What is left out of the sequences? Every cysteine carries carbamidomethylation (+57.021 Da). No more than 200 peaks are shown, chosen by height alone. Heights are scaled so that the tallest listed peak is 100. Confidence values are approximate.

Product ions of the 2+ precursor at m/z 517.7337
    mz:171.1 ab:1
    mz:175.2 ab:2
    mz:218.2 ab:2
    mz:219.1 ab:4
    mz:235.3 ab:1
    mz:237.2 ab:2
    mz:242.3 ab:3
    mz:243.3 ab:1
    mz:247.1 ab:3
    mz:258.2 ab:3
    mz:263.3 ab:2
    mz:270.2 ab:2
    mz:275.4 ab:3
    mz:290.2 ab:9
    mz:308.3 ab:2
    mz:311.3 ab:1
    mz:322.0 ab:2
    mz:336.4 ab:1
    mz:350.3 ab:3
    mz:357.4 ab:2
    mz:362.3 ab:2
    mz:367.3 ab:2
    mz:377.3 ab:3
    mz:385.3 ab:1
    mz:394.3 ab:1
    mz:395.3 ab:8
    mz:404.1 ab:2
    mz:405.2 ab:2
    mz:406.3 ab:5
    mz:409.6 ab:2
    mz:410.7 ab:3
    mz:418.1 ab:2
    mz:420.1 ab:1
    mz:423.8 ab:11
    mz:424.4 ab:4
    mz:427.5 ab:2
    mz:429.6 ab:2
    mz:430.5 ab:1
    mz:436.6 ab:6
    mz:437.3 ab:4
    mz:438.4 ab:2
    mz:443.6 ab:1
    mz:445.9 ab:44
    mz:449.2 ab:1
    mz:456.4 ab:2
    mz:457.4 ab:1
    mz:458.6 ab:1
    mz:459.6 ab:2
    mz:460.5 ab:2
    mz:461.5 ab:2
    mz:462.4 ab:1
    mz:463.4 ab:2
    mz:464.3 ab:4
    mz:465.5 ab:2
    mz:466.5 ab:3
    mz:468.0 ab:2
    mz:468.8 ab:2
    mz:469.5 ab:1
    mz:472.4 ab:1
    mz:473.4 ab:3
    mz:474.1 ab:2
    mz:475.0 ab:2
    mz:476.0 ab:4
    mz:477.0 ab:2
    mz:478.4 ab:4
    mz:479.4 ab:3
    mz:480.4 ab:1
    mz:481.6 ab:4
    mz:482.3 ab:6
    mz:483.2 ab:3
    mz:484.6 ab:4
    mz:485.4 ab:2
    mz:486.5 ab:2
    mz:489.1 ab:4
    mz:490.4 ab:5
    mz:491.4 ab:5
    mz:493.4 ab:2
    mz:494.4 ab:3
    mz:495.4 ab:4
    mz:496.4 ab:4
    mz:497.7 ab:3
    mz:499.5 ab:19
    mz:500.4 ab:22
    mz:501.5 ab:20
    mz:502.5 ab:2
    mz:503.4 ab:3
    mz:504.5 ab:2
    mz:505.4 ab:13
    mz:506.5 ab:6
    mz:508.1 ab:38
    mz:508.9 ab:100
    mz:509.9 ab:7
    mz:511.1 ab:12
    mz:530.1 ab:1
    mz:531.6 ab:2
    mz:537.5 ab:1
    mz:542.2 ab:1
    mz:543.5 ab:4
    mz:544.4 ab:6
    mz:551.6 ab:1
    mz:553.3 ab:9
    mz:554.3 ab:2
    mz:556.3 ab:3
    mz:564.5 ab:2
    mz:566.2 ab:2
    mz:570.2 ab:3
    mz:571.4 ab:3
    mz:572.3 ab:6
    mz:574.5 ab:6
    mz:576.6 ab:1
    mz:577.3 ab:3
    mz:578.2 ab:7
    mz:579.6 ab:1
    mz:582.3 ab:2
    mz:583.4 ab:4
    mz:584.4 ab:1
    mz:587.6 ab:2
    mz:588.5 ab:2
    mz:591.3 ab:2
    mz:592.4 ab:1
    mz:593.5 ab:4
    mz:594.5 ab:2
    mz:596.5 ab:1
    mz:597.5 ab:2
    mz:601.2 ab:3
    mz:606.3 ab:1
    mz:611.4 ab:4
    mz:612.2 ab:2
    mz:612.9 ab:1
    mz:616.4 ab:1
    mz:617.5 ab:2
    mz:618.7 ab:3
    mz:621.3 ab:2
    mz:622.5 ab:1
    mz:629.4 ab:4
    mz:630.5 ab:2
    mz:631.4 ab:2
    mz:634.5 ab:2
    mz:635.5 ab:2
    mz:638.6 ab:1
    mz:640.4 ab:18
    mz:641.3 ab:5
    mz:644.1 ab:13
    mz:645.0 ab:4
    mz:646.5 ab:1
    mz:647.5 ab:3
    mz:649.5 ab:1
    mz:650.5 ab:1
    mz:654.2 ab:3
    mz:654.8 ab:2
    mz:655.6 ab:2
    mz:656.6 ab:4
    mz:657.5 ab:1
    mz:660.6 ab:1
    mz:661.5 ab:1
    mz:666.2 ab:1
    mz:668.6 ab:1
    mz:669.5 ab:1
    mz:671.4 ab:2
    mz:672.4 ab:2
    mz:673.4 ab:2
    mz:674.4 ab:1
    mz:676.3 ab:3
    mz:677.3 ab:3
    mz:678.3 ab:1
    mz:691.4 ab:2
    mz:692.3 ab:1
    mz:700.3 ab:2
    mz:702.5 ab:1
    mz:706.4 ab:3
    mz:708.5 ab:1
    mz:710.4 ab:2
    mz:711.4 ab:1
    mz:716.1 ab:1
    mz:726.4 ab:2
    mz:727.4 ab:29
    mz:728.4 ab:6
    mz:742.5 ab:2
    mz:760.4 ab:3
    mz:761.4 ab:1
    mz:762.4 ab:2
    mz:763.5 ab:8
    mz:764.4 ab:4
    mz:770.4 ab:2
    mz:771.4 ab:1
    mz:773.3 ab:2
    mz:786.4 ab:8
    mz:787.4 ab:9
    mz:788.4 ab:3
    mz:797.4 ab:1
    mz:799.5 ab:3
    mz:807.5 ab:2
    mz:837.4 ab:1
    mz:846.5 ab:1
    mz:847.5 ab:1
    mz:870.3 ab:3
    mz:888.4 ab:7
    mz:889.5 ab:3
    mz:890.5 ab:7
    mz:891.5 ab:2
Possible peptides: {"GSYSSFMQK": "99%"}
Modified residues: none | Formula: C45H67N11O15S | Monoisotopic mass: 1033.4539 Da | Explained intensity: 32% | Precursor neutral mass: 1033.453 Da
Peak assignments: 258.2 (y2-NH3); 290.2 (b3-H2O); 395.3 (b4); 406.3 (y3); 445.9 (y7²⁺); 508.9 (precursor-H2O²⁺); 553.3 (y4); 554.3 (y4+i); 629.4 (b6); 640.4 (y5); 641.3 (y5+i); 727.4 (y6); 728.4 (y6+i); 760.4 (b7); 761.4 (b7+i); 888.4 (b8); 889.5 (b8+i); 890.5 (y7); 891.5 (y7+i)

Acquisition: Taxonomy: Magallana gigas. Sample details: material: gill mitochondria; extract: phosphoprotein-enriched mitochondrial proteins. Enzymatic digestion was performed using trypsin. MS2 resolution: low (0.5 m/z tolerance).